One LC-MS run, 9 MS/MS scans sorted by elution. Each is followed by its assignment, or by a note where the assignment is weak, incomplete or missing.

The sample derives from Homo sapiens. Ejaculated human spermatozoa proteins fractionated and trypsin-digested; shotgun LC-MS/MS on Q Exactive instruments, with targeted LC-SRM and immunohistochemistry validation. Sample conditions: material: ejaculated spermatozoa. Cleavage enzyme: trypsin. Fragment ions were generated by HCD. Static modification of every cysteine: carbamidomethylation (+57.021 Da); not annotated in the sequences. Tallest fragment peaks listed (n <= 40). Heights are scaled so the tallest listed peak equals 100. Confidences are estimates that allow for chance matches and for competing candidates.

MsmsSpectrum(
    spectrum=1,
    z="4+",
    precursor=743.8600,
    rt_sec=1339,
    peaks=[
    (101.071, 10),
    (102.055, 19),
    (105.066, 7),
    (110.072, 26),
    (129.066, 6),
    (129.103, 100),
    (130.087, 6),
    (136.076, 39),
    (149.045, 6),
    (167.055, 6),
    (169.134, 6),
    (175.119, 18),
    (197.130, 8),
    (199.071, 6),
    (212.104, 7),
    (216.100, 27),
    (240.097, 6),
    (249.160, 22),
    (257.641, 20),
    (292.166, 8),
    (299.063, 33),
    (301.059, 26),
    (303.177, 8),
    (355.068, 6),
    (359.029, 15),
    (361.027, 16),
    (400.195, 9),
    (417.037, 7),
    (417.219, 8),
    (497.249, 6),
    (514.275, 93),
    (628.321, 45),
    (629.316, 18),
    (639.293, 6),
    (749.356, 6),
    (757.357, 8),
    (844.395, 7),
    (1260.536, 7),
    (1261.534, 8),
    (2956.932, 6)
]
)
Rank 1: IYKPVSQAGSQQSSHLSVDDSENPNQR via the M+1 peak
P(correct): 0.90
Mods: none | Backbone bonds with an ion: 8 of 26 | Protein: Stabilizer of axonemal microtubules 1 (SAXO1, Q8IYX7) | Stretches of unproven order: I1-L16, S17-D20
Interpreted peaks:
y1 175.12
y2 303.18
y3 417.22
y4 514.28
y4^2 257.64
y5 628.32
y6 757.36
y7 844.40
y11 1260.54
y3-NH3 400.20
y4-NH3 497.25
a2 249.16
AG internal 129.07
PV-CO internal 169.13
PV internal 197.13
NP internal 212.10
SQ internal 216.10
YK internal 292.17
imm Q 101.07
imm E 102.06
imm H 110.07
imm Y 136.08
y11 isotope 1261.53

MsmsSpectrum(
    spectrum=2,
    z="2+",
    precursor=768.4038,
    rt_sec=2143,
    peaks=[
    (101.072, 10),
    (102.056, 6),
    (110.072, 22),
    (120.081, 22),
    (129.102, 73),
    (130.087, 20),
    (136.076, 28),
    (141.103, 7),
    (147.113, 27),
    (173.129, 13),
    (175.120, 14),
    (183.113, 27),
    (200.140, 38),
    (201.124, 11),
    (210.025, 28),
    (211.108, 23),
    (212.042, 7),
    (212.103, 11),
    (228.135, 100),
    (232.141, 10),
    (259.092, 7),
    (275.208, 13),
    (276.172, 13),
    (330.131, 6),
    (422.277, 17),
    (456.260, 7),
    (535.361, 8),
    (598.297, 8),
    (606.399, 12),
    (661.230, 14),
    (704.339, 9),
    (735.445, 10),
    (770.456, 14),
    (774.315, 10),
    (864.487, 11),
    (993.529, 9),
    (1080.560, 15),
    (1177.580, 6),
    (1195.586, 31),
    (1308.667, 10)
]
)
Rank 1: INLN[+0.9840]SEEEALFKK
P(correct): 0.99
Mods: deamidation on N4 | Backbone bonds with an ion: 11 of 12 | Protein: L-lactate dehydrogenase C chain (LDHC, P07864) | Stretches of unproven order: I1-N2
Interpreted peaks:
y1 147.11
y2 275.21
y3 422.28
y4 535.36
y5 606.40
y6 735.45
y7 864.49
y8 993.53
y9 1080.56
y10 1195.59
y10^2 598.30
y11 1308.67
b2 228.14
y1-H2O 129.10
y1-NH3 130.09
y10-H2O 1177.58
b2-NH3 211.11
a2 200.14
EE internal 259.09
FK internal 276.17
EEA internal 330.13
imm E 102.06
imm F 120.08

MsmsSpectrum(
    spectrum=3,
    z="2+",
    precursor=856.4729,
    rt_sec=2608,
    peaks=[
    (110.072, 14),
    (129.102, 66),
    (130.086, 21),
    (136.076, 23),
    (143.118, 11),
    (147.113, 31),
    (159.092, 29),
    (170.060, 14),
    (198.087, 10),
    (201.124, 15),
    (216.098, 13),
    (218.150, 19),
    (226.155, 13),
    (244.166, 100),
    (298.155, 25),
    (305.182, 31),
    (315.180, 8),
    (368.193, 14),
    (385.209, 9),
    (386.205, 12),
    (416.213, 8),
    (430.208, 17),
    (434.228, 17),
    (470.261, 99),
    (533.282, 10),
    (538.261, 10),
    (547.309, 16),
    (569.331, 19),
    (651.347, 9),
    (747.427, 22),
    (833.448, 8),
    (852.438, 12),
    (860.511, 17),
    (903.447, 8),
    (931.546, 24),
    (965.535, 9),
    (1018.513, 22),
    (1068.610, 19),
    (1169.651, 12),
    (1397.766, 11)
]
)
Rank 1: WKDLTHAISILESAK
P(correct): 0.99
Mods: none | Backbone bonds with an ion: 12 of 14 | Stretches of unproven order: W1-K2, S9-I10
Interpreted peaks:
y1 147.11
y2 218.15
y3 305.18
y4 434.23
y5 547.31
y7 747.43
y8 860.51
y9 931.55
y10 1068.61
y11 1169.65
y13 1397.77
b2 315.18
b3 430.21
b7 852.44
y1-H2O 129.10
y1-NH3 130.09
y2-NH3 201.12
y4-H2O 416.21
b2-NH3 298.16
imm H 110.07
imm W 159.09

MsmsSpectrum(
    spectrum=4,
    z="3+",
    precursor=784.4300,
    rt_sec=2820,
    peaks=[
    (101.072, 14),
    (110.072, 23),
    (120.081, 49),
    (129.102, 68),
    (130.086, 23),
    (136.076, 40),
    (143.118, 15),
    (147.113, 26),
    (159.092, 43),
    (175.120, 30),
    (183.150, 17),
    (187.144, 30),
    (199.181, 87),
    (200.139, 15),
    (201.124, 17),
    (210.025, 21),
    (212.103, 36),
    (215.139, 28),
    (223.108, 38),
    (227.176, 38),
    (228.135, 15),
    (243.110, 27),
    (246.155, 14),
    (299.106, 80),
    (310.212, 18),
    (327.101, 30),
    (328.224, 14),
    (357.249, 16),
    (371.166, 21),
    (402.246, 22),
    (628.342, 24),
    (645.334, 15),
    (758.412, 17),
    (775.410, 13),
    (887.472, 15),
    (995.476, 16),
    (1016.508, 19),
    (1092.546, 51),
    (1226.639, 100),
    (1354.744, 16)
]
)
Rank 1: LITINQQWKPIEELQN[+0.9840]VQR
P(correct): 0.70
Other contenders: LITINQQWKPIEELQ[+0.9840]NVQR, probability 0.25
Protein: Normal mucosa of esophagus-specific gene 1 protein (NMES1, Q9C002)
Interpreted peaks under the best match:
y1 175.12
y3 402.25
y5 645.33
y6 758.41
y7 887.47
y8 1016.51
y10 1226.64
y11 1354.74
b2 227.18
b3 328.22
b3-H2O 310.21
a2 199.18
NQQ internal 371.17
imm Q 101.07
imm W 159.09

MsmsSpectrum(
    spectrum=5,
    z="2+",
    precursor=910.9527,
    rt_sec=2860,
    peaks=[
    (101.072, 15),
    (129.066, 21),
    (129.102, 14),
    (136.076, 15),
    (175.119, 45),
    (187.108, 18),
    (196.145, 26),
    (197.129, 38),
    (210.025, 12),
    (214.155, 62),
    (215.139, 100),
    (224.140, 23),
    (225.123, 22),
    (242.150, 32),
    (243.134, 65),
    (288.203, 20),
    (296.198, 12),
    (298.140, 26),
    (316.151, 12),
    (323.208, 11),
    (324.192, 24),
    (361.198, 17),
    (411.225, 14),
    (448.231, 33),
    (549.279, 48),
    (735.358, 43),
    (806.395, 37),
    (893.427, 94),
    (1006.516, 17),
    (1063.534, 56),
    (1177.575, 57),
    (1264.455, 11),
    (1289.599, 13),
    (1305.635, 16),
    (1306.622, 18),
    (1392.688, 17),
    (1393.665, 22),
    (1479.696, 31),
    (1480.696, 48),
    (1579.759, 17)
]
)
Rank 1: QIVSSQ[+0.9840]NGLSAWTSWR
P(correct): 0.90
Other contenders: QIVSSQN[+0.9840]GLSAWTSWR, probability 0.05
Mods: deamidation on Q6 | Backbone bonds with an ion: 13 of 15 | Protein: Sperm acrosome-associated protein 5 (SPACA5, Q96QH8) | Stretches of unproven order: Q1-I2
Interpreted peaks under the best match:
y1 175.12
y2 361.20
y3 448.23
y4 549.28
y5 735.36
y6 806.40
y7 893.43
y8 1006.52
y9 1063.53
y10 1177.58
y11 1306.62
y13 1480.70
y14 1579.76
b2 242.15
y11-NH3 1289.60
b2-H2O 224.14
b2-NH3 225.12
b3-H2O 323.21
b3-NH3 324.19
b4-NH3 411.23
a1 101.07
a2 214.16
VS internal 187.11

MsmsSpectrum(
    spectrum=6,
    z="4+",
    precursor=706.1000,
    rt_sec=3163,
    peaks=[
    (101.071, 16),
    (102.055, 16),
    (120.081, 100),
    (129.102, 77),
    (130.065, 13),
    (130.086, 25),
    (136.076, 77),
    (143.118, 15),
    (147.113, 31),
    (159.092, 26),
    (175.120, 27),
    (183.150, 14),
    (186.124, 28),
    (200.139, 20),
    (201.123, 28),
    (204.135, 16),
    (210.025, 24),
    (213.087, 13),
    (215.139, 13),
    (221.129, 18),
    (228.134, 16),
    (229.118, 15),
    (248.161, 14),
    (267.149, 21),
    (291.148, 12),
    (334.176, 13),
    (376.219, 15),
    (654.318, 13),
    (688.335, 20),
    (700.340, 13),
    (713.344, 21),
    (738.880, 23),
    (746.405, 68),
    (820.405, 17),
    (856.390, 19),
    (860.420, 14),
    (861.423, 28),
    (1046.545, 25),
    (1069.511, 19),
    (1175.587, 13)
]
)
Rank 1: GKSPDEVLENIYGLMEGKDPATTGATK
P(correct): 0.90
Mods: none | Backbone bonds with an ion: 12 of 26 | Protein: Tubulin polymerization-promoting protein family member 2 (TPPP2, P59282) | Stretches of unproven order: G1-K2, S3-V7, L8-N10, G13-M15, G17-K18, P20-T23, G24-A25
Interpreted peaks:
y1 147.11
y2 248.16
y4 376.22
y8 746.41
y9 861.42
y11 1046.55
y12 1175.59
y15^2 738.88
y16^2 820.41
b2 186.12
b7 713.34
b10 1069.51
b18^3 654.32
y1-H2O 129.10
y1-NH3 130.09
NI-CO internal 200.14
EV-CO internal 201.12
PD internal 213.09
NI internal 228.13
EV internal 229.12
IYG internal 334.18
imm E 102.06
imm Y 136.08

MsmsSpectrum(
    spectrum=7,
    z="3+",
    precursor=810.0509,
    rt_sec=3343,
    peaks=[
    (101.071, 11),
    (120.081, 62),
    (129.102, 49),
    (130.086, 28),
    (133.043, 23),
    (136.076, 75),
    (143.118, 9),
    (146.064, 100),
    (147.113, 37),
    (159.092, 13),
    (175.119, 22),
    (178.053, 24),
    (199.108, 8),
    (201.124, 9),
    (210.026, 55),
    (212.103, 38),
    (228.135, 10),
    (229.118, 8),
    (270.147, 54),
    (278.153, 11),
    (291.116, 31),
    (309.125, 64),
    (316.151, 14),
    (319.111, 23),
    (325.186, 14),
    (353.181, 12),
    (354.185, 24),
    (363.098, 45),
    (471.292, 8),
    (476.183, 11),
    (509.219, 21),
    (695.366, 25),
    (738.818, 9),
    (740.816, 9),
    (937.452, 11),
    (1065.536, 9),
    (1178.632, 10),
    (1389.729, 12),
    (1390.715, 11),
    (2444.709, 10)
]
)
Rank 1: [+42.0106]-MYCSDLLNPNLKDTVICAMK
P(correct): 0.90
Mods: acetylation on the N-terminus | Backbone bonds with an ion: 7 of 19 | Protein: Sperm acrosome membrane-associated protein 3 (SPACA3, Q8IXA5) | Stretches of unproven order: M1-N8, P9-N10, D13-I16, C17-A18
Interpreted peaks:
y1 147.11
y2 278.15
y4 509.22
y8 937.45
y9 1065.54
y10 1178.63
y12 1389.73
y12^2 695.37
y1-H2O 129.10
y1-NH3 130.09
b2-H2O 319.11
a1 146.06
a2 309.13
TV internal 201.12
NP internal 212.10
LN internal 228.14
DL internal 229.12
SDL internal 316.15
LNP internal 325.19
CSD internal 363.10
CSDL internal 476.18
imm C(cam) 133.04
imm Y 136.08

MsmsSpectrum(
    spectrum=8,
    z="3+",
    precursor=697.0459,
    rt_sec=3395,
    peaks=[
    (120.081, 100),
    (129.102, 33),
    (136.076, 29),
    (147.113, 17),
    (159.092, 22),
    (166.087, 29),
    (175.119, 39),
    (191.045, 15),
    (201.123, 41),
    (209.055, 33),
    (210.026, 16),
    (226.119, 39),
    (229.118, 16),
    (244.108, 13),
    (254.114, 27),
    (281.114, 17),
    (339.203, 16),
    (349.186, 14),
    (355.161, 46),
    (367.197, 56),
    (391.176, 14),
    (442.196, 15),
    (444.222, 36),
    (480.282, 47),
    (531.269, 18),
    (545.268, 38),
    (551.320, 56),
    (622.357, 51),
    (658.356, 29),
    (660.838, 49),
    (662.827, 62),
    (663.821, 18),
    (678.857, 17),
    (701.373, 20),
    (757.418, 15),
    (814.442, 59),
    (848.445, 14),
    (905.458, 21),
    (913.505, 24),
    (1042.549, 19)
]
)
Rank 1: [+42.0106]-PGGLLAAISPQEVGVLTGPDR
P(correct): 0.99
Mods: acetylation on the N-terminus | Backbone bonds with an ion: 13 of 20 | Protein: Profilin-3 (PFN3, P60673) | Stretches of unproven order: P1-G3, I8-Q11, G18-D20
Interpreted peaks:
y1 175.12
y4 444.22
y5 545.27
y6 658.36
y7 757.42
y8 814.44
y9 913.51
y10 1042.55
b3 254.11
b4 367.20
b5 480.28
b6 551.32
b7 622.36
b4-H2O 349.19
a3 226.12
a4 339.20
IS internal 201.12
EV internal 229.12
PQE internal 355.16
SPQE internal 442.20

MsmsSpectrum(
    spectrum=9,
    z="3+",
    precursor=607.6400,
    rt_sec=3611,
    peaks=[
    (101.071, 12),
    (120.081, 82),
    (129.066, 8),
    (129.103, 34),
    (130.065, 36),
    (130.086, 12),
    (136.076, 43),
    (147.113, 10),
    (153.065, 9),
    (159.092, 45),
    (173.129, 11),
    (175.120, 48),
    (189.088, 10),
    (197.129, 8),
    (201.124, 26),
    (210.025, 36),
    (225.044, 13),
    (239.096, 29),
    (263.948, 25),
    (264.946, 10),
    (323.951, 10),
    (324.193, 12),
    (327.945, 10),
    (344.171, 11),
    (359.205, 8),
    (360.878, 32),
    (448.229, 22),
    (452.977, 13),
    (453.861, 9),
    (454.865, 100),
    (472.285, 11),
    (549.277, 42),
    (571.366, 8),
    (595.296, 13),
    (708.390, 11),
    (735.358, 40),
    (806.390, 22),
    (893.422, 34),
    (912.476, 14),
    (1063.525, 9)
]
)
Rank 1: QIVSSQNGLSAWTSWR via the M+1 peak
P(correct): 0.75
Other contenders: QIVSSQN[+0.9840]GLSAWTSWR, probability 0.10
Protein: Sperm acrosome-associated protein 5 (SPACA5, Q96QH8)
Interpreted peaks under the best match:
y1 175.12
y3 448.23
y4 549.28
y5 735.36
y6 806.39
y7 893.42
y9 1063.53
y2-NH3 344.17
b3-NH3 324.19
a1 101.07
imm W 159.09